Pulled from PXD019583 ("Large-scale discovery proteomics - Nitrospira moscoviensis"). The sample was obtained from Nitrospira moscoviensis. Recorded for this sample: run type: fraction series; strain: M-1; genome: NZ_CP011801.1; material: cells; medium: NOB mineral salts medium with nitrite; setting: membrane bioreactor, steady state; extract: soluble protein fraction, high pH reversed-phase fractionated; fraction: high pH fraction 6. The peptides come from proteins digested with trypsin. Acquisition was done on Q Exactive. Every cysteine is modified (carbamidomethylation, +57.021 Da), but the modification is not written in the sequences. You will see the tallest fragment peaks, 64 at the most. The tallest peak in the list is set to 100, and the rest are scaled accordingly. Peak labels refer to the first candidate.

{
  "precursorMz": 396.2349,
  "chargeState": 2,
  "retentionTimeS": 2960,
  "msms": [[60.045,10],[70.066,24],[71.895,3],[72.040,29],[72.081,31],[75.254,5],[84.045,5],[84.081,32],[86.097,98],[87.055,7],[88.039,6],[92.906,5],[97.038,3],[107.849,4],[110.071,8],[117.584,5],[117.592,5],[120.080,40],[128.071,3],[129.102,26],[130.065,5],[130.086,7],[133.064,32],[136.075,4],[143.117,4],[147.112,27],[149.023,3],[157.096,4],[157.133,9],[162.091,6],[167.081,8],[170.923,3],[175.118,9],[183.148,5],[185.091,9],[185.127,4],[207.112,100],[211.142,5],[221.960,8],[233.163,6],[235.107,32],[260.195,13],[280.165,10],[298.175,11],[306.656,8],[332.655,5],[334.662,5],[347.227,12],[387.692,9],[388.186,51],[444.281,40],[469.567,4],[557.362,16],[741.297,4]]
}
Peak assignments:
a1: 60.045
immonium P: 70.066
immonium K-NH3: 84.081
immonium L/I: 86.097
immonium F: 120.080
y1-H2O: 129.102
y1-NH3: 130.086
y1: 147.112
internal PS-CO: 157.096
internal PS-H2O: 167.081
internal IP-CO: 183.148
internal PS: 185.091
a2: 207.112
internal IP: 211.142
b2: 235.107
y2: 260.195
internal IPS-H2O: 280.165
internal IPS: 298.175
y3: 347.227
y4: 444.281
y5: 557.362
Match: SFIPSLK (near certain)
Elemental formula: C38H62N8O10
Calculated mass: 790.4589 Da
Matched intensity: 64%
Bond coverage: 5 of 6
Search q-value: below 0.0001
Protein's organism: Nitrospira moscoviensis
Observed mass: 790.455 Da
Stretches of unproven order: S1-F2